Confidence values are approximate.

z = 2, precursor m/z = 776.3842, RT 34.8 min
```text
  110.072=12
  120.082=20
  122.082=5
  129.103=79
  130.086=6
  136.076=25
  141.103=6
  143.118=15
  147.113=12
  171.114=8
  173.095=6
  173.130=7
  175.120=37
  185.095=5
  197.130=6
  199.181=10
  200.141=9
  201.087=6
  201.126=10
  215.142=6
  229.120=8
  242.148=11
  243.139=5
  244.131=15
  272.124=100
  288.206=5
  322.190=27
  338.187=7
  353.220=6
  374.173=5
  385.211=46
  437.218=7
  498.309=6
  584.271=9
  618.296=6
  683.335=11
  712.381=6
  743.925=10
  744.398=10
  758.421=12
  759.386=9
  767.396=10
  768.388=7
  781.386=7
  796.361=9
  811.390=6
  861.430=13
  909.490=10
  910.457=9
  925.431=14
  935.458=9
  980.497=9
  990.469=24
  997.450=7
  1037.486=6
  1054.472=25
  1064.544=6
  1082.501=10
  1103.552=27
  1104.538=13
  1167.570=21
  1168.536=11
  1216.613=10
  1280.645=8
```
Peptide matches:
- (+57.02)-VDIIENQVM(+15.99)DFR - 65%
- VD(+57.02)IIENQVM(+15.99)DFR - 10%
Measured neutral mass: 1550.754 Da
Assignments for the first candidate: b2 272.124, a1 129.103, b3 385.211, y1 175.120, y2 322.190, y9-CH4SO 1103.552, y8 1054.472, y8-CH4SO 990.469, y9 1167.570, F immonium 120.082, a2 244.131, y7 925.431, y7-CH4SO 861.430, y5 683.335, int(DI-CO) 201.126, y9++ 584.271, y10 1280.645, int(DI) 229.120, y3 437.218, y6 811.390

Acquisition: Sample species: Homo sapiens. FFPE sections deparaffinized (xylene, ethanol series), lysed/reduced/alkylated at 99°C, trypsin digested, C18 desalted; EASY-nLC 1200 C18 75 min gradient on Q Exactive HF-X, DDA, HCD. Sample conditions: material: kidney biopsy, formalin-fixed paraffin-embedded; clinical group: focal segmental glomerulosclerosis (children). The peptides come from proteins digested with trypsin. Precursor fragmentation: HCD.